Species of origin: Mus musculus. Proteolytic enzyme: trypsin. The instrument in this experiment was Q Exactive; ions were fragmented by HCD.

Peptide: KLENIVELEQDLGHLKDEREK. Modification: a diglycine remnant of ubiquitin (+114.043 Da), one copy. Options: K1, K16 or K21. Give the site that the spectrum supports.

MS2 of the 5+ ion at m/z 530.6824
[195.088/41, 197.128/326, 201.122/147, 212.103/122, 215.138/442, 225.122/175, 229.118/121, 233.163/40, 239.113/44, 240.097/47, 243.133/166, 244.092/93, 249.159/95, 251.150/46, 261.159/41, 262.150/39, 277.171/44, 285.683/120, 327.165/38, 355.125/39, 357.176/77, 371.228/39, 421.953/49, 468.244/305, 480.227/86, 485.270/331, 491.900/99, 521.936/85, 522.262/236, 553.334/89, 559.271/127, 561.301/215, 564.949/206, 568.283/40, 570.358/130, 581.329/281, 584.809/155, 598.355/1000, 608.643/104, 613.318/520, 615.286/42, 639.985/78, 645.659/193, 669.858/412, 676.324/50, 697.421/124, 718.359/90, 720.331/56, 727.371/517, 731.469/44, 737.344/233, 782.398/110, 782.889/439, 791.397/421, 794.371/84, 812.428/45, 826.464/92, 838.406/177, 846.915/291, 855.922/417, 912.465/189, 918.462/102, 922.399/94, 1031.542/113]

ion(s): y4 at 561.301 and y5 at 676.324 | fits: K16 | does not fit: K21. A fit to b5 at 598.355, y9²⁺ at 613.318 and y11²⁺ at 727.371 is obtained with K16 and not with K1. With the modification at K16, the peptide reads KLENIVELEQDLGHLK[+114.0429]DEREK.

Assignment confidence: very high
Annotated peaks:
internal GH: 195.088
internal VE-CO: 201.122
internal LE-CO: 215.138
internal LE-H2O: 225.122
internal VE: 229.118
internal LE: 243.133
internal EN: 244.092
internal HL: 251.150
internal LEN: 357.176
b3: 371.228
b4-NH3: 468.244
b4: 485.270
y4: 561.301
a5: 570.358
b5-NH3: 581.329
y8²⁺: 584.809
b5: 598.355
y14³⁺: 608.643
y9²⁺: 613.318
y10²⁺: 669.858
y5: 676.324
b6: 697.421
y11²⁺: 727.371
y12-H2O²⁺: 782.398
y12-NH3²⁺: 782.889
y12²⁺: 791.397
b7: 826.464
y13-H2O²⁺: 846.915
y13²⁺: 855.922
y14²⁺: 912.465
y6: 918.462
y7: 1031.542